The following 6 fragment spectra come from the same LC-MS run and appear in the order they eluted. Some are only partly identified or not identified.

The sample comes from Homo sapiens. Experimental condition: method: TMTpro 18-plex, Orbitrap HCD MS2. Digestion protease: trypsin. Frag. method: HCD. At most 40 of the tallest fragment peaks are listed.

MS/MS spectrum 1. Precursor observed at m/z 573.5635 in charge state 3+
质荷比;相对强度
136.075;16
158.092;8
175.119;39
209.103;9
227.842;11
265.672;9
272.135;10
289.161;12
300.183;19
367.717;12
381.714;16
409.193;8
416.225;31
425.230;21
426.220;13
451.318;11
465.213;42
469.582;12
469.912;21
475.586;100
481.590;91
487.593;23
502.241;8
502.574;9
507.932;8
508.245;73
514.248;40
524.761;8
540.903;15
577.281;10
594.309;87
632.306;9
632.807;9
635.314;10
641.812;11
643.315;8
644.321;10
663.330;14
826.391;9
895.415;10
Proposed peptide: [TMTpro]-S[Phospho]RS[Phospho]YS[Phospho]PAHNR
Confidence: 0.80
Other contenders: [TMTpro]-S[Phospho]RSY[Phospho]S[Phospho]PAHNR, probability 0.15
Same sequence; the site is what is uncertain.
What each peak is (top candidate): [(136.075, "imm(Y)"), (158.092, "y1-NH3"), (175.119, "y1"), (265.672, "b2-H3PO4 2+"), (272.135, "y2-NH3"), (289.161, "y2"), (409.193, "y3-NH3"), (426.220, "y3"), (540.903, "prec-H3PO4 3+"), (577.281, "y5-NH3"), (594.309, "y5"), (663.330, "y6-H3PO4"), (826.391, "y7-H3PO4")]

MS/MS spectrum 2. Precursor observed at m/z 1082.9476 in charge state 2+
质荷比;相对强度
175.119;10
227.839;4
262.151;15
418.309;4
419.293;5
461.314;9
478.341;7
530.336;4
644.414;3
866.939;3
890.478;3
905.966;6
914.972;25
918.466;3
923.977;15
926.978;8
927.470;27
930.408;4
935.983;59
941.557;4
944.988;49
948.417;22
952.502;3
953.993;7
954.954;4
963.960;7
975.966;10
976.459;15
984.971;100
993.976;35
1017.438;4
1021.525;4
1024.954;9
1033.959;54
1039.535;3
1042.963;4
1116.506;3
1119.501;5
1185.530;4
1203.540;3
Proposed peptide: [TMTpro]-RS[Phospho]RS[Phospho]VS[Phospho]PC[Carbamidomethyl]SNVESR
Confidence: 0.90
Other contenders: [TMTpro]-RS[Phospho]RS[Phospho]VSPC[Carbamidomethyl]S[Phospho]NVESR, probability 0.05
Same sequence; the site is what is uncertain.
What each peak is (top candidate): [(175.119, "y1"), (262.151, "y2"), (461.314, "b1"), (530.336, "b2-H3PO4"), (930.408, "y8-H2O"), (948.417, "y8"), (952.502, "b5-H3PO4"), (1017.438, "y9-H3PO4"), (1033.959, "prec-H3PO4 2+"), (1116.506, "y10-H3PO4"), (1119.501, "b6-H3PO4")]

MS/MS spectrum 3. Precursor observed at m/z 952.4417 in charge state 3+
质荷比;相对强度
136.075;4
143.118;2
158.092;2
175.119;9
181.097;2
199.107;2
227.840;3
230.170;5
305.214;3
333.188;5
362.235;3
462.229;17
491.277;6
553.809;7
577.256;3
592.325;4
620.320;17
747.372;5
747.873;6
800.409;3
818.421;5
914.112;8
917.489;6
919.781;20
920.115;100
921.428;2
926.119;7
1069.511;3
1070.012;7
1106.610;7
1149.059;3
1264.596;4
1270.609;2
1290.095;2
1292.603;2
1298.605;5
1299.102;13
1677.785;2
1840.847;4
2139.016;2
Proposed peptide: [TMTpro]-GEEPTVYS[Phospho]DEEEPK[TMTpro]DESAR
Confidence: 0.99
What each peak is: [(136.075, "imm(Y)"), (158.092, "y1-NH3"), (175.119, "y1"), (181.097, "internal-PT-H2O"), (199.107, "internal-PT"), (305.214, "intact tag"), (333.188, "y3"), (362.235, "b1"), (462.229, "y4"), (491.277, "b2"), (553.809, "y7 2+"), (577.256, "y5"), (592.325, "a3"), (620.320, "b3"), (747.372, "y10 2+"), (747.873, "y10 2+ isotope"), (800.409, "b5-H2O"), (818.421, "b5"), (917.489, "b6"), (919.781, "prec-H3PO4 3+"), (1069.511, "y16-H3PO4 2+"), (1070.012, "y16-H3PO4 2+ isotope"), (1106.610, "y7"), (1264.596, "b9-H3PO4"), (1677.785, "y12-H3PO4"), (1840.847, "y13-H3PO4")]

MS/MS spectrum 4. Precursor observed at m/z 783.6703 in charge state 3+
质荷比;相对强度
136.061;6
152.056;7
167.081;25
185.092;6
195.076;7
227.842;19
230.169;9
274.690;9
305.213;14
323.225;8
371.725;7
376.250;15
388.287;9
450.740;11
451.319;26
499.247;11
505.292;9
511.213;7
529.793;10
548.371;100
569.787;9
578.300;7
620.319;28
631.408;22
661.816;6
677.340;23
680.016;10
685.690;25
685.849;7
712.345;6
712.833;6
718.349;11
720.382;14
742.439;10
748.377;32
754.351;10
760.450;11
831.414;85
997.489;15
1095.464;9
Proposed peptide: [TMTpro]-AEDGAT[Phospho]PS[Phospho]PSNET[Phospho]PK[TMTpro]
Confidence: 0.95
What each peak is: [(167.081, "internal-PS-H2O"), (185.092, "internal-PS"), (274.690, "y2 2+"), (305.213, "intact tag"), (376.250, "b1"), (451.319, "y1"), (505.292, "b2"), (529.793, "y7-H3PO4 2+"), (548.371, "y2"), (620.319, "b3"), (631.408, "y3-H3PO4"), (661.816, "y9-H3PO4 2+"), (677.340, "b4"), (720.382, "a5"), (748.377, "b5"), (760.450, "y4-H3PO4"), (831.414, "b6-H3PO4"), (1095.464, "b8-H3PO4")]

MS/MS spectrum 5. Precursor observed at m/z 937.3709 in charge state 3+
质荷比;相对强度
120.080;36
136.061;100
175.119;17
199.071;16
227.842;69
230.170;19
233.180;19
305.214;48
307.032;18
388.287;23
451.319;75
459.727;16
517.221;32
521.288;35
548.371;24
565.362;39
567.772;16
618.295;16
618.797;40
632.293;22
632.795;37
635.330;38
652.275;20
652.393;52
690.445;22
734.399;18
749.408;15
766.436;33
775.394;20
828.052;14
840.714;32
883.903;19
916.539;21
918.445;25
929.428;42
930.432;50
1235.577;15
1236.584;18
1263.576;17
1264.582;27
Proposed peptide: [TMTpro]-TDNVS[Phospho]DFS[Phospho]ESS[Phospho]DSENSNK[TMTpro]
Confidence: 0.20
Other contenders: [TMTpro]-TDNVS[Phospho]DFS[Phospho]ES[Phospho]SDSENSNK[TMTpro], probability 0.15; [TMTpro]-TDNVS[Phospho]DFSES[Phospho]S[Phospho]DSENSNK[TMTpro], probability 0.15; [TMTpro]-TDNVS[Phospho]DFSESS[Phospho]DS[Phospho]ENSNK[TMTpro], probability 0.15
Same sequence; the site is what is uncertain.
What each peak is (top candidate): [(120.080, "imm(F)"), (305.214, "intact tag"), (451.319, "y1"), (521.288, "b2"), (565.362, "y2"), (635.330, "b3"), (652.393, "y3"), (734.399, "b4"), (749.408, "y4-NH3"), (766.436, "y4"), (918.445, "b6-H3PO4")]

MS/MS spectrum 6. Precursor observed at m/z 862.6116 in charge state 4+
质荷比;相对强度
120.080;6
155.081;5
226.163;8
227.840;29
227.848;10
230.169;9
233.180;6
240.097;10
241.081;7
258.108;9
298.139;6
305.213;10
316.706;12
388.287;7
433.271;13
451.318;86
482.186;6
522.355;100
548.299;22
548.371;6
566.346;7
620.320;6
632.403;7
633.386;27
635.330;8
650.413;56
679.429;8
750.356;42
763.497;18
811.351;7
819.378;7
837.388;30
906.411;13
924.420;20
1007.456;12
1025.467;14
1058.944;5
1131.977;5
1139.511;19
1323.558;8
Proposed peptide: [TMTpro]-QDSDSSTNS[Phospho]DLS[Phospho]DLS[Phospho]DSEEQLQAK[TMTpro]
Confidence: 0.30
Other contenders: [TMTpro]-QDSDSSTNS[Phospho]DLS[Phospho]DLSDS[Phospho]EEQLQAK[TMTpro], probability 0.25; [TMTpro]-QDSDSSTNS[Phospho]DLSDLS[Phospho]DS[Phospho]EEQLQAK[TMTpro], probability 0.20; [TMTpro]-QDSDSSTNSDLS[Phospho]DLS[Phospho]DS[Phospho]EEQLQAK[TMTpro], probability 0.15
Same sequence; the site is what is uncertain.
What each peak is (top candidate): [(226.163, "y1 2+"), (240.097, "internal-EQ-H2O"), (258.108, "internal-EQ"), (305.213, "intact tag"), (433.271, "b1"), (451.318, "y1"), (522.355, "y2"), (548.299, "b2"), (632.403, "y3-H2O"), (633.386, "y3-NH3"), (635.330, "b3"), (650.413, "y3"), (750.356, "b4"), (763.497, "y4"), (819.378, "b5-H2O"), (837.388, "b5"), (906.411, "b6-H2O"), (924.420, "b6"), (1007.456, "b7-H2O"), (1025.467, "b7"), (1139.511, "b8"), (1323.558, "b10-H3PO4")]